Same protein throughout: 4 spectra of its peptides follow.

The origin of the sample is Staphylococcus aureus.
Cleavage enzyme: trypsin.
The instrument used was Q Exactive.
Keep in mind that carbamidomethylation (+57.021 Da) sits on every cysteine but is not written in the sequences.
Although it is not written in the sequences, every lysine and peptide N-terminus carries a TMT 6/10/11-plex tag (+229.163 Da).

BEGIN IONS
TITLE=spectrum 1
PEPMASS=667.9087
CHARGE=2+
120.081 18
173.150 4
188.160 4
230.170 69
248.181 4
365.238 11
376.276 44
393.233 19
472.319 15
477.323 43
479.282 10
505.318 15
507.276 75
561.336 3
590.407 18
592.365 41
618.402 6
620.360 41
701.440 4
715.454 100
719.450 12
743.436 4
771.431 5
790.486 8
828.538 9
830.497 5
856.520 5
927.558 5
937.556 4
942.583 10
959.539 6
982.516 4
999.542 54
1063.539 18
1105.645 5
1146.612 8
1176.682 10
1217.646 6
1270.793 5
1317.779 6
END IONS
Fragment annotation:
376.276	y1
505.318	y2
618.402	y3
715.454	y4
828.538	y5
942.583	y6
393.233	b1
507.276	b2
620.360	b3
830.497	b5
959.539	b6
365.238	a1
479.282	a2
592.365	a3
230.170	cleaved tag
ID: YNIPLEK (prob. 99%)

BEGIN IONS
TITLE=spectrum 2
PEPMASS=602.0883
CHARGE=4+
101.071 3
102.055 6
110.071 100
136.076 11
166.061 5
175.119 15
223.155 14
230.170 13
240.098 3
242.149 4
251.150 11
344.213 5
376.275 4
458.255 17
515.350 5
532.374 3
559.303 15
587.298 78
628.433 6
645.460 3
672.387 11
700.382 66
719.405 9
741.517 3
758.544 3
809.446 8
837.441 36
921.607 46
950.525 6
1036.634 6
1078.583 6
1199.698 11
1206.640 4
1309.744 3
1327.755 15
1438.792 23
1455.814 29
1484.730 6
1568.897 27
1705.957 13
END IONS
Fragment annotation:
175.119	y1
532.374	y2
645.460	y3
758.544	y4
921.607	y5
1036.634	y6
1199.698	y7
1327.755	y8
1455.814	y9
1568.897	y10
1705.957	y11
344.213	b1
458.255	b2
587.298	b3
700.382	b4
837.441	b5
950.525	b6
1078.583	b7
1206.640	b8
1484.730	b10
515.350	y2-NH3
628.433	y3-NH3
741.517	y4-NH3
1309.744	y8-H2O
1438.792	y9-NH3
719.405	y9-H2O++
559.303	a3
672.387	a4
809.446	a5
223.155	IH-CO internal
242.149	IQ internal
251.150	IH internal
101.071	immonium Q
102.055	immonium E
110.071	immonium H
136.076	immonium Y
230.170	cleaved tag
ID: NNEIHIQQYDYLLKR (prob. 99%)

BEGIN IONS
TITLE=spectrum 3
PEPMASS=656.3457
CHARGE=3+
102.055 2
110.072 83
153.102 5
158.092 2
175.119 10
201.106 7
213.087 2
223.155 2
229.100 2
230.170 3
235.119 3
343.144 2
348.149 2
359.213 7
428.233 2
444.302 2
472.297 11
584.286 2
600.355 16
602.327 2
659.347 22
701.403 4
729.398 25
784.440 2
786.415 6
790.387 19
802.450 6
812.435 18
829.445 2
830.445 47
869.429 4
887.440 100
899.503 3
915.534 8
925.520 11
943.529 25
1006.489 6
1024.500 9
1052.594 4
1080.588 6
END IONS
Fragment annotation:
175.119	y1
602.327	y5
659.347	y6
790.387	y7
887.440	y8
1024.500	y9
359.213	b1
472.297	b2
600.355	b3
729.398	b4
830.445	b5
943.529	b6
1080.588	b7
158.092	y1-NH3
869.429	y8-H2O
1006.489	y9-H2O
812.435	b5-H2O
925.520	b6-H2O
444.302	a2
701.403	a4
802.450	a5
915.534	a6
1052.594	a7
201.106	PM-CO internal
229.100	PM internal
235.119	HP internal
343.144	PMGG internal
584.286	PMGGLQ internal
102.055	immonium E
110.072	immonium H
230.170	cleaved tag
ID: EIQETLHPMGGLQER (prob. 99%)

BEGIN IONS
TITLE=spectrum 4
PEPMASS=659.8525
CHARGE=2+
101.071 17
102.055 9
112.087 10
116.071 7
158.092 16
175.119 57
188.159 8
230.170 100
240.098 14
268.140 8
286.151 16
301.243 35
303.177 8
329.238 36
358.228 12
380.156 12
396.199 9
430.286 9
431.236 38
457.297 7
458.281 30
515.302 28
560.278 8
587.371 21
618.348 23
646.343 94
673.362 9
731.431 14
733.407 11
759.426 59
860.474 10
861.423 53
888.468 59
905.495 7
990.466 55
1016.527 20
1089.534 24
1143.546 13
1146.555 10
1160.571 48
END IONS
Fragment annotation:
175.119	y1
303.177	y2
431.236	y3
560.278	y4
673.362	y5
861.423	y7
990.466	y8
329.238	b1
458.281	b2
515.302	b3
646.343	b4
759.426	b5
888.468	b6
1016.527	b7
158.092	y1-NH3
286.151	y2-NH3
301.243	a1
430.286	a2
618.348	a4
731.431	a5
860.474	a6
101.071	immonium Q
102.055	immonium E
112.087	immonium R-NH3
230.170	cleaved tag
ID: VEGMIEQQR (prob. 99%)

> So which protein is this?
Putative cysteine ligase BshC (bshC, Q99UT3).

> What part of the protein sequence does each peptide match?
YNIPLEK (393-399), VEGMIEQQR (425-433), NNEIHIQQYDYLLKR (456-470), EIQETLHPMGGLQER (488-502).

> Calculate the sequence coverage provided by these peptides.
Residue count: 46 covered of 537 total (9%).